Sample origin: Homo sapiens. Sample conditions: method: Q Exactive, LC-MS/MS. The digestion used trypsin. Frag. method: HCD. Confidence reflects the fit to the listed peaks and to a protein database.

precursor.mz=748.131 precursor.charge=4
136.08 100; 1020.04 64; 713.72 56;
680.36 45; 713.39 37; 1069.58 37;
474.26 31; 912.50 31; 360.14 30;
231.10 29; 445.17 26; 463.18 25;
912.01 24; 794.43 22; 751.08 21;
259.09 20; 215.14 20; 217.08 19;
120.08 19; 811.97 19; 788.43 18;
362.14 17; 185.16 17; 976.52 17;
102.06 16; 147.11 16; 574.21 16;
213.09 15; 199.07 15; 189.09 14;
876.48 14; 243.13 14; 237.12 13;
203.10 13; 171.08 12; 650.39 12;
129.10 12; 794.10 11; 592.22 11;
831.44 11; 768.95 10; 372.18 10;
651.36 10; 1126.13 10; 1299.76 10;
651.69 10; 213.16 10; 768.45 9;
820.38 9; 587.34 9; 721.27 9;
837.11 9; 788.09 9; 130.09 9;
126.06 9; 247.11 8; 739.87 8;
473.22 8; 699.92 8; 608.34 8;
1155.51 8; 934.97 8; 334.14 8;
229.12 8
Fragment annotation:
147.11	y(1) +K
474.26	y(4) +PTE
587.34	y(5) +L
1299.76	y(12)
650.39	y(12)²⁺
699.92	y(13)²⁺ +V
768.45	y(14)²⁺ +H
811.97	y(15)²⁺ +S
876.48	y(16)²⁺ +E
912.01	y(17)²⁺ +A
608.34	y(17)³⁺
976.52	y(18)²⁺ +E
1020.04	y(19)²⁺ +S
680.36	y(19)³⁺
1069.58	y(20)²⁺ +V
713.39	y(20)³⁺
1126.13	y(21)²⁺ +I
751.08	y(21)³⁺
794.10	y(22)³⁺ +E
837.11	y(23)³⁺ +E
217.08	b(2) +ES
129.10	y(1)-H2O
130.09	y(1)-NH3
229.12	y(4)-NH3²⁺
199.07	b(2)-H2O
362.14	b(3)-H2O
463.18	b(4)-H2O
592.22	b(5)-H2O
721.27	b(6)-H2O
102.06	a(1)
189.09	a(2)
185.16	internal IV-CO
203.10	internal TE-CO
213.09	internal TE-H2O
213.16	internal IV
215.14	internal EI-CO
231.10	internal TE
243.13	internal EI
259.09	internal EE
360.14	internal TEE
372.18	internal EEI
473.22	internal TEEI
136.08	imm Y
713.72	y(20)³⁺ isotope
768.95	y(14)²⁺ isotope
794.43	y(22)³⁺ isotope
912.50	y(17)²⁺ isotope
Proposed peptide: ESYTEEIVSEAESHVSGISRIVLPTEK [confident]
Share of listed intensity explained: 83%
Bond coverage: 16 of 26
Protein: Deoxynucleotidyltransferase terminal-interacting protein 2 (DNTTIP2, Q5QJE6)
Location: 133-159
Taxon: Homo sapiens
Measured neutral mass: 2988.495 Da
Order not shown by the fragments: E1-S2, Y3-T4, S16-V22, P24-E26